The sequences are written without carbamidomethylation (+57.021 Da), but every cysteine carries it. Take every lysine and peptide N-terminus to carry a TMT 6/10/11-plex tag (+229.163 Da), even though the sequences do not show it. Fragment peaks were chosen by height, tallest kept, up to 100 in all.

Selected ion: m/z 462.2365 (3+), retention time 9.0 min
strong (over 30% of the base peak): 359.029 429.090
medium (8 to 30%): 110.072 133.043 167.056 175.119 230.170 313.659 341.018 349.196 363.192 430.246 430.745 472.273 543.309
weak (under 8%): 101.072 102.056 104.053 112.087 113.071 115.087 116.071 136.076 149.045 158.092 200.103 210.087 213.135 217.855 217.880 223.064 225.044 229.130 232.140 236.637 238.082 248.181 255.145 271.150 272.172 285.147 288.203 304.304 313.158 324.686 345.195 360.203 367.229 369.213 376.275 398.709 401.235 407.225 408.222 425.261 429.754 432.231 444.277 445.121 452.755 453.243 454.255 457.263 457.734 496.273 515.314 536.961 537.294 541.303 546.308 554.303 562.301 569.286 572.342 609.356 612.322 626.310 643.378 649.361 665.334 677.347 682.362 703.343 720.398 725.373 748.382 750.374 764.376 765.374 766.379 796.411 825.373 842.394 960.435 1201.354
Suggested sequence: GNAACQEHLR [0.99]
Elemental formula: C53[13C]4H94N19[15N]O18S | Calculated monoisotopic mass: 1383.6880 Da | Precursor error: -0.3 ppm | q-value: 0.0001 | Observed mass: 1383.688 Da | Residues the ladder does not order: G1-N2
Assigned peaks:
- 101.072: immonium Q
- 102.056: immonium E
- 110.072: immonium H
- 112.087: immonium R-17
- 133.043: immonium C(cam)
- 158.092: y1-17
- 175.119: y1
- 213.135: y3^2
- 230.170: whole tag
- 288.203: y2
- 401.235: b2
- 425.261: y3
- 444.277: a3
- 472.273: b3
- 515.314: a4
- 543.309: b4
- 554.303: y4
- 665.334: y5-17
- 682.362: y5
- 703.343: b5
- 825.373: y6-17
- 842.394: y6
- 960.435: b7

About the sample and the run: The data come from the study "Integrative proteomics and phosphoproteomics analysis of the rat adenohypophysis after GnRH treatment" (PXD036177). In terms of species, the sample is from Rattus norvegicus. Experimental condition: material: adenohypophysis; multiplexed conditions: negative control and GnRH (gonadorelin) treated. Protein cleavage by trypsin. Acquired on Q Exactive HF with HCD.